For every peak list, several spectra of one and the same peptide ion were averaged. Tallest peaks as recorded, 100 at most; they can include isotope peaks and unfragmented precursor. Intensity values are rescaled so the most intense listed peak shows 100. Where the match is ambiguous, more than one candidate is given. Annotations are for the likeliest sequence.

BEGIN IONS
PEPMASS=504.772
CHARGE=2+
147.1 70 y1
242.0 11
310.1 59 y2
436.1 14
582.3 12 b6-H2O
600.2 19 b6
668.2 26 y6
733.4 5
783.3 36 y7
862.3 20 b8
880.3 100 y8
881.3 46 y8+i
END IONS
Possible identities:
* KPDGTTVYK, 99%
PTMs: none
Molecular formula: C45H73N11O15
Explained intensity: 93%
Bond coverage: 6 of 8
Order not fixed by the main ion series: G4-T6

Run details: Taxonomy: Zea mays. Note that fragmentation was by HCD. Fragment tolerance: 0.5 m/z.